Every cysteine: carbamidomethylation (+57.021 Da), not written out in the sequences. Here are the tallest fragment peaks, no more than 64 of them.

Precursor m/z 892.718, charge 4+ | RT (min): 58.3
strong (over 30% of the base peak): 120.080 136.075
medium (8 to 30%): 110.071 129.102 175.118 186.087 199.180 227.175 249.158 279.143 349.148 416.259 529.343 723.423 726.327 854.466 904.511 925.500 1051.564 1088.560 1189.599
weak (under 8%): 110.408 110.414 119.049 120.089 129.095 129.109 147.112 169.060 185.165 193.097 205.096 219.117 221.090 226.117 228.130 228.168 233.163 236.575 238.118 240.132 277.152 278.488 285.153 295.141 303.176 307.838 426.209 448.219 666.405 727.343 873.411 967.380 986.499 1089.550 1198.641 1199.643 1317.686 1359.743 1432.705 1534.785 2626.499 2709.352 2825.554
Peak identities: 120.080 (imm F) | 136.075 (imm Y) | 1051.564 (b(9)) | 723.423 (y(6)) | 199.180 (a(2)) | 227.175 (b(2)) | 529.343 (y(4)) | 416.259 (y(3)) | 925.500 (y(8)) | 349.148 (internal YGQ) | 175.118 (y(1)) | 1088.560 (y(9)) | 904.511 (b(8)) | 249.158 (internal IY-CO) | 110.071 (imm H) | 1189.599 (y(10)) | 186.087 (internal GQ) | 854.466 (y(7)) | 1199.643 (b(10) iso1) | 1198.641 (b(10)) | 303.176 (y(2)) | 666.405 (y(5)) | 295.141 (internal FF) | 1317.686 (y(11)) | 277.152 (internal IY) | 448.219 (internal YGQV) | 221.090 (internal GY) | 285.153 (internal GQV) | 228.168 (internal VK) | 193.097 (internal GY-CO)
Likeliest peptide: ILVKETGYFFIYGQVLYTDKTYAMGHLIQR, probability 0.99
Modifications: none | Molecular formula: C169H255N39O44S | Intensity explained: 75% | Protein match: Tumor necrosis factor ligand superfamily member 13B (TNFSF13B, Q9Y275) | Position in protein: 185-214 | Protein's organism: Homo sapiens | Observed mass: 3566.843 Da

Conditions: The analysed material came from Homo sapiens. The proteins were cleaved with trypsin. Ion dissociation was performed by HCD.